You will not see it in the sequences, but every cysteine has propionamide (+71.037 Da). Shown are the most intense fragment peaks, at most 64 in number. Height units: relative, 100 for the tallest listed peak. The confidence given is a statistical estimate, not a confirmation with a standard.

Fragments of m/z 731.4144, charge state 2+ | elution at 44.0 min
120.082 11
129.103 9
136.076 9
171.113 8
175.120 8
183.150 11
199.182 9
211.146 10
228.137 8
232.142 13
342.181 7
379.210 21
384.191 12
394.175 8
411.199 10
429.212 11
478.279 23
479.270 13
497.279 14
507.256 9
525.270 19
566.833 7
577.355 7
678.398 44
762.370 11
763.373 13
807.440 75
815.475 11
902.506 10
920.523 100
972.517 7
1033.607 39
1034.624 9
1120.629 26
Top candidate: LGGNSLLETVVFGR
Confidence: 0.99
Calculated mass: 1460.7987 Da
Error: +10.6 ppm
Explained intensity: 73%
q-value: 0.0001
Residues whose order the peaks leave open: L1-G2
Assigned peaks:
| m/z | ion |
|---|---|
| 920.523 | y_8 |
| 807.440 | y_7 |
| 678.398 | y_6 |
| 1033.607 | y_9 |
| 1120.629 | y_10 |
| 478.279 | y_4 |
| 379.210 | y_3 |
| 525.270 | b_6-NH3 |
| 232.142 | y_2 |
| 429.212 | b_5 |
| 120.082 | imm F |
| 411.199 | b_5-H2O |
| 902.506 | y_8-H2O |
| 175.120 | y_1 |
| 171.113 | b_2 |
| 228.137 | b_3 |
| 342.181 | b_4 |
| 577.355 | y_5 |

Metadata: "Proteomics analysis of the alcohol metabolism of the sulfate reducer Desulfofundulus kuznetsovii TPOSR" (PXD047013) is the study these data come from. Species of origin: Desulfofundulus sp. TPOSR. Experimental condition: strain: TPOSR (DSM 110707); genome: GCF_011393055.1; material: cells; treatment: lactate (20 mM) as electron donor; time: mid-exponential phase. The proteins were cleaved with trypsin. These are HCD spectra acquired on Orbitrap Exploris 480.